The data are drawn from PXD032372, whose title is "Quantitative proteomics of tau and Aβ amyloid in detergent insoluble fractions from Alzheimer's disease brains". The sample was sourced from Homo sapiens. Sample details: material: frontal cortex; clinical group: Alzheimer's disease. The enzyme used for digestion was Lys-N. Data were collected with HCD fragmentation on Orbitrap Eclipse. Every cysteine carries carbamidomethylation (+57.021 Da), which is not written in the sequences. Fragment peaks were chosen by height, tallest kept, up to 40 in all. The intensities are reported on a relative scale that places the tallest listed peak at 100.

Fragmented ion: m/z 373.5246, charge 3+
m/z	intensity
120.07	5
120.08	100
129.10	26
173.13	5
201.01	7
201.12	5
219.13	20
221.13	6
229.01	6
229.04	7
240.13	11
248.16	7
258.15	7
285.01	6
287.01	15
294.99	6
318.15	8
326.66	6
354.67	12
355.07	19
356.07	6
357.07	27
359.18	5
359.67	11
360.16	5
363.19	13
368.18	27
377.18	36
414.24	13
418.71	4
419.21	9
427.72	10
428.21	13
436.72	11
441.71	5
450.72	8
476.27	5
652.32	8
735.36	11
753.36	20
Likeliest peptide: KQHGSNTFTV
Probability correct: 0.90
PTMs: none | Elemental formula: C48H75N15O16 | Theoretical neutral mass: 1117.5516 Da | Precursor error: +0.3 ppm | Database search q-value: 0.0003 | Source protein: Myc box-dependent-interacting protein 1 (BIN1, O00499) | Protein's organism: Homo sapiens | Neutral mass: 1117.552 Da | Order not shown by the fragments: K1-N6, T9-V10
Peak identities: 219.13 = y2 +TV, 652.32 = b6, 326.66 = b6++, 753.36 = b7 +T, 377.18 = b7++, 450.72 = b8++ +F, 201.12 = y2-H2O, 240.13 = b2-NH3, 120.08 = b2-H2O++, 318.15 = b6-NH3++, 735.36 = b7-H2O, 368.18 = b7-H2O++, 441.71 = b8-H2O++